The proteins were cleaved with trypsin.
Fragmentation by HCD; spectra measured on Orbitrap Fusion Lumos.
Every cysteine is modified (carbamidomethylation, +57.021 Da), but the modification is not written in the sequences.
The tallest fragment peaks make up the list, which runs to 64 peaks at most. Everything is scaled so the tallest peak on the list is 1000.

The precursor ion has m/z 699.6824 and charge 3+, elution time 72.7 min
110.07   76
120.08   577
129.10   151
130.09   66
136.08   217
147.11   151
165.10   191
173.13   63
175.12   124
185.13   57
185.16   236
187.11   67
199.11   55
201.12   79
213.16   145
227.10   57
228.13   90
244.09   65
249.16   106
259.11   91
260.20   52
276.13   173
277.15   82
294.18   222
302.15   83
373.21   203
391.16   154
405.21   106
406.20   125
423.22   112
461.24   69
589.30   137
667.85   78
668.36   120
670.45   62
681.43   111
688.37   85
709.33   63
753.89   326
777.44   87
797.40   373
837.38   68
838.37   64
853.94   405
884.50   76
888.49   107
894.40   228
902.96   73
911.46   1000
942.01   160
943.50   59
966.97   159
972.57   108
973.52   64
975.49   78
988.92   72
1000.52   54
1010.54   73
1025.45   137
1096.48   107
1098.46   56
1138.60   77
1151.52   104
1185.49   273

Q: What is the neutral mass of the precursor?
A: 2096.025 Da, which is the difference m/z − 1.00728 multiplied by 3.

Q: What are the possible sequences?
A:
* FQDLSPSRYDSLVQSQAR | very high, 99%

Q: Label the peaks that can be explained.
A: 120.08 immonium F | 136.08 immonium Y | 173.13 internal-LS-CO | 175.12 y1+ | 185.16 internal-LV-CO | 201.12 internal-LS | 213.16 internal-LV | 228.13 internal-VQ | 244.09 internal-QD | 259.11 b2-NH3+ | 276.13 b2+ | 391.16 b3+ | 461.24 y4+ | 589.30 y5+ | 688.37 y6+ | 753.89 y13++ | 797.40 y14++ | 853.94 y15++ | 888.49 y8+ | 911.46 y16++ | 966.97 y17-NH3++ | 975.49 y17++